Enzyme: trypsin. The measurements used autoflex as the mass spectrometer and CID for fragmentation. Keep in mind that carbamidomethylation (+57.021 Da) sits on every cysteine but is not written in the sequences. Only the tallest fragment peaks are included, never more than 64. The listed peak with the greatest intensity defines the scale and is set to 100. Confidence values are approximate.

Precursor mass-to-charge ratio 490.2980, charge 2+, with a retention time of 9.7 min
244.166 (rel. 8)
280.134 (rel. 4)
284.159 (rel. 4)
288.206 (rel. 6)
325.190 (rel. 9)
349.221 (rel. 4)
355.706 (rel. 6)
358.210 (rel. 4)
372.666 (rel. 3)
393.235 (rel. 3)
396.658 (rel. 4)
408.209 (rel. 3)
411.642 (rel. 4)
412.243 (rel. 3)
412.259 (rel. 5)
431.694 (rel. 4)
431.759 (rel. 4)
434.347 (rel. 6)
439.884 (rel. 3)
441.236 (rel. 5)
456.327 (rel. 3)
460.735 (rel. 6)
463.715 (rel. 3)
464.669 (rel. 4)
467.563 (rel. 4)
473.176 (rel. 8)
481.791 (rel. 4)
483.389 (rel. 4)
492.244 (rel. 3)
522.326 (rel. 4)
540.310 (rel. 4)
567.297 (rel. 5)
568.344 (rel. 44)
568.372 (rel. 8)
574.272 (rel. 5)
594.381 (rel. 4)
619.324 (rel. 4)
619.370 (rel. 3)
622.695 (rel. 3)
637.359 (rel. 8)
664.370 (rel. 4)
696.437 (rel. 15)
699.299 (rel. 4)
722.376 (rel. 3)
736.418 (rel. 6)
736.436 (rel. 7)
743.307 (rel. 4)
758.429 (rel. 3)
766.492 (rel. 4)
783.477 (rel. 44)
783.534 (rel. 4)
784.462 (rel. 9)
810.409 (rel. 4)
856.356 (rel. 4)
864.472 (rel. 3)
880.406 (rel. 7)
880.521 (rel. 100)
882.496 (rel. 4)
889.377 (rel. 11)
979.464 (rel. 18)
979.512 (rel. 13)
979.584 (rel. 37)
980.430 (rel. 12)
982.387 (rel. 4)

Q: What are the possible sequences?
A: VPSKPLNPK (very high, 99%)

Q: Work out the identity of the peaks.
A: [(244.17, "y2"), (284.16, "b3"), (325.19, "internal PLN"), (358.21, "y3"), (412.26, "b4"), (431.76, "y8-H2O++"), (481.79, "precursor-NH3++"), (568.34, "y5"), (696.44, "y6"), (736.44, "b7"), (783.48, "y7"), (880.52, "y8")]

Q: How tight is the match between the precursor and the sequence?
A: From the calculated m/z, 490.3004, an error of -4.9 ppm follows.

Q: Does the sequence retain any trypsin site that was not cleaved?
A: No missed sites.

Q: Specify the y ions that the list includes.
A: y2, y3, y5, y6, y7 and y8.